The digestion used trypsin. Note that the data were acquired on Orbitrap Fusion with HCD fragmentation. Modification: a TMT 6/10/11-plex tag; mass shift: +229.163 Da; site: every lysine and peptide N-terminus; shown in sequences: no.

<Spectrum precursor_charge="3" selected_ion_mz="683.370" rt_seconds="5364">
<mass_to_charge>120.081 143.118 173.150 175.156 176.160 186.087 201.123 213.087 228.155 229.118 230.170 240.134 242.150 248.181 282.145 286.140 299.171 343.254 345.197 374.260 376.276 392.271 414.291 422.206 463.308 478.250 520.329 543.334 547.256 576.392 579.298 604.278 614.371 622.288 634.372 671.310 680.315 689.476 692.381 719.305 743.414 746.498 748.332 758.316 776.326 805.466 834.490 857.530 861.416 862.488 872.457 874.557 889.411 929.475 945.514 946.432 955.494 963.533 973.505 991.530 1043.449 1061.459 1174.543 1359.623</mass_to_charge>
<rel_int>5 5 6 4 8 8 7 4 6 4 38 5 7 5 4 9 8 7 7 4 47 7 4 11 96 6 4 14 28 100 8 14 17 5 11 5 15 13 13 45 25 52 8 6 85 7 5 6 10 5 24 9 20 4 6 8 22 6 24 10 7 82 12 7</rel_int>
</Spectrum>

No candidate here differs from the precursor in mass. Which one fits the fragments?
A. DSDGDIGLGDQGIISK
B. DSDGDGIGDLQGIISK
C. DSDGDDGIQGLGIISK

B
b and y ions matched: 13 for A, 16 for B and 10 for C.

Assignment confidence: 0.99
Marked peaks: 186.087: int QG; 201.123: int IS; 229.118: int DL; 230.170: whole tag; 242.150: int LQ; 286.140: int DGI; 299.171: int LQG; 345.197: b1; 376.276: y1; 463.308: y2; 547.256: b3; 576.392: y3; 604.278: b4; 689.476: y4; 719.305: b5; 746.498: y5; 748.332: a6; 758.316: b6-H2O; 776.326: b6; 857.530: y6-NH3; 861.416: a7; 874.557: y6; 889.411: b7; 946.432: b8; 1043.449: b9-H2O; 1061.459: b9; 1174.543: b10; 1359.623: b12